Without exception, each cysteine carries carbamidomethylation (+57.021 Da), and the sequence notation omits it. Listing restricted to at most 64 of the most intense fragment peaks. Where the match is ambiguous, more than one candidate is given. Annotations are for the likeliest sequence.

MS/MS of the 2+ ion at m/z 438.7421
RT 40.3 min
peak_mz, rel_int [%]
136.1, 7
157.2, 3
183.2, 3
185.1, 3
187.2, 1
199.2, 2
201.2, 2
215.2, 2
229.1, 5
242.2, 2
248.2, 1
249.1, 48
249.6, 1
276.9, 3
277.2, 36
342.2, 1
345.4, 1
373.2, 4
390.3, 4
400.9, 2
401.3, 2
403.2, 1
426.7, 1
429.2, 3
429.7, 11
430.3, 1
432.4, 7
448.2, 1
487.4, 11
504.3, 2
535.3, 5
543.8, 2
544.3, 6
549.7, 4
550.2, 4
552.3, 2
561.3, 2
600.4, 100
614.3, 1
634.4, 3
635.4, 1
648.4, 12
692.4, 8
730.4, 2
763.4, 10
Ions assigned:
| m/z | ion |
|---|---|
| 373.2 | y3 |
| 487.4 | y4 |
| 600.4 | y5 |
| 763.4 | y6 |
| 277.2 | b2 |
| 390.3 | b3 |
| 504.3 | b4 |
| 730.4 | b6 |
| 249.1 | a2 |
| 429.7 | precursor-H2O++ |
| 136.1 | imm(Y) |
Peptide matches:
1. LYINPEK [confident, 99%]
Chemical formula: C41H65N9O12; Monoisotopic mass: 875.4753 Da; Intensity explained: 71%; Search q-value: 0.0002; Source protein: H/ACA ribonucleoprotein complex subunit (AB1Y20_006279, A0AB34J3J2); Position in protein: 134-140

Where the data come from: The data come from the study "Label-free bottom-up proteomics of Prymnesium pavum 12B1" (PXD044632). The sample was prepared from Prymnesium parvum. Experimental condition: strain: 12B1; material: lyophilized cell pellet; extract: tryptic peptides (urea/SDS lysate). Peptides were produced with trypsin as the protease. Spectra were acquired by CID fragmentation; the instrument was Orbitrap Fusion. The fragment scans are low resolution (about ±0.5 m/z).